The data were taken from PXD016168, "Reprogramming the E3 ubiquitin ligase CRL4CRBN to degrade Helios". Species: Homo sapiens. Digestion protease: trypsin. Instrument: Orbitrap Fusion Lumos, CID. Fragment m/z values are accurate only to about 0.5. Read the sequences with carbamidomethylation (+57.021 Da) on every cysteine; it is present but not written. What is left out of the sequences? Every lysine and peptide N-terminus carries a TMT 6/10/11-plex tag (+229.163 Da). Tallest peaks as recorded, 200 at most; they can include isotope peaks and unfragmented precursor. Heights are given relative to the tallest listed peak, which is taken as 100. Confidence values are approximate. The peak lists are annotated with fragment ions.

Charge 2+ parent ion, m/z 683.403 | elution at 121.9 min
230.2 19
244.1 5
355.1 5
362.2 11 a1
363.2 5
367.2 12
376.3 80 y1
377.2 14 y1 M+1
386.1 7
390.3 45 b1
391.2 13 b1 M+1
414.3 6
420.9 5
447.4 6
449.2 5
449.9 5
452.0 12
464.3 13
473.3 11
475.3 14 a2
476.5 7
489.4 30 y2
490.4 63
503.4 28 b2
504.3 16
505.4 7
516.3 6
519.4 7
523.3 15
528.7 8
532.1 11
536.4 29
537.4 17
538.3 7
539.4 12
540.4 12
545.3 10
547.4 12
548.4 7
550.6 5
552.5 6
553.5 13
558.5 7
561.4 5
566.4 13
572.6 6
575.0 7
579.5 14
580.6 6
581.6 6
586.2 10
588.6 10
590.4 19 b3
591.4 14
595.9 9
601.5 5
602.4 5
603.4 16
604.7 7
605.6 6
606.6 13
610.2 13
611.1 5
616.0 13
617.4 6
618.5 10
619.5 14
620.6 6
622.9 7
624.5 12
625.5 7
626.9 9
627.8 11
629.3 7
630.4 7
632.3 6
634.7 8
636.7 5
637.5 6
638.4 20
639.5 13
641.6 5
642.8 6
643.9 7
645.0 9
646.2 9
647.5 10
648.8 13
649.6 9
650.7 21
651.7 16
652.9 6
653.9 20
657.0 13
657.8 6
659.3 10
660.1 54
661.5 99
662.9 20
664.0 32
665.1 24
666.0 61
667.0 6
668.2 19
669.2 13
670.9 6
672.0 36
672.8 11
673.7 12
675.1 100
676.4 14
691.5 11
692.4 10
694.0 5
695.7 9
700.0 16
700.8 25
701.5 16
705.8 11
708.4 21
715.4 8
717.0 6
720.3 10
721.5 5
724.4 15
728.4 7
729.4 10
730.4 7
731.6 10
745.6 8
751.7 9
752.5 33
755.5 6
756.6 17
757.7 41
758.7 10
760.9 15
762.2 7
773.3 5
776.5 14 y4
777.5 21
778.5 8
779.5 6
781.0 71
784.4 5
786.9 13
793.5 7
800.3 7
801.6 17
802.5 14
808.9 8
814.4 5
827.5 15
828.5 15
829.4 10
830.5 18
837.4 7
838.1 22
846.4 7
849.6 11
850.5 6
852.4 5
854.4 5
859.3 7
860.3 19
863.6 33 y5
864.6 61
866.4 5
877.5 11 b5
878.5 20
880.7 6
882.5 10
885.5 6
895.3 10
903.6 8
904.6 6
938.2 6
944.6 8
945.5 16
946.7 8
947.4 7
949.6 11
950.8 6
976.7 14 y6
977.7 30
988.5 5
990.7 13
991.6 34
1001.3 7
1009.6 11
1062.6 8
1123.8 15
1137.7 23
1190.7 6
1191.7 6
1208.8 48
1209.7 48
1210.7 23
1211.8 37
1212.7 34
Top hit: CISTWLK
Assignment confidence: high
Explained intensity: 11%; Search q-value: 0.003; Observed mass: 1364.791 Da; Stretches of unproven order: T4-W5